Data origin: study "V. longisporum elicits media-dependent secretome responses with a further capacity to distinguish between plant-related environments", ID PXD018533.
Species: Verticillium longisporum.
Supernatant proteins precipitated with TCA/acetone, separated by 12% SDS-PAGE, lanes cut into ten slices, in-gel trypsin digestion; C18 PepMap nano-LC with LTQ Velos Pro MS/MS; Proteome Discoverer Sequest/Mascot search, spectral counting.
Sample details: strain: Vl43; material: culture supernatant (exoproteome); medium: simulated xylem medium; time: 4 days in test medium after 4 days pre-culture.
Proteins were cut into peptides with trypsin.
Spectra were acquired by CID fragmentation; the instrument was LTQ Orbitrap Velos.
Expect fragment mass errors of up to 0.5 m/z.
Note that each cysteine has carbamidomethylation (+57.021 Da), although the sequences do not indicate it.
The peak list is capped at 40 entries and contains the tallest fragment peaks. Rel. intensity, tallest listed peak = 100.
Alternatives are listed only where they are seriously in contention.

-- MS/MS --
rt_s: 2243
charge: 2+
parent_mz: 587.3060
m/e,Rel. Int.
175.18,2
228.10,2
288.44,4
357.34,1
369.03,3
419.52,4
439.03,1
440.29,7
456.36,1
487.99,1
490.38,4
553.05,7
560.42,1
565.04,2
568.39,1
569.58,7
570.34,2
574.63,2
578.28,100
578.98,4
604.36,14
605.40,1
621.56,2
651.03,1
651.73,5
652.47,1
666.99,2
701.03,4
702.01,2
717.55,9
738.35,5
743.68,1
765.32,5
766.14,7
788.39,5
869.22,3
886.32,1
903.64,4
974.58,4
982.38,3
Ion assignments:
288.44 y(2)
369.03 b(4)-NH3
419.52 y(3)
440.29 b(5)-NH3
490.38 y(4)
578.28 prec-H2O 2+
604.36 y(5)
605.40 y(5) isotope
717.55 y(6)
738.35 b(8)-NH3
788.39 y(7)
903.64 y(8)
974.58 y(9)
Putative IDs:
1. QAADALNAMIR (confidence 99%)
Calculated mass: 1172.5972 Da; Matched intensity: 69%; Neutral mass: 1172.597 Da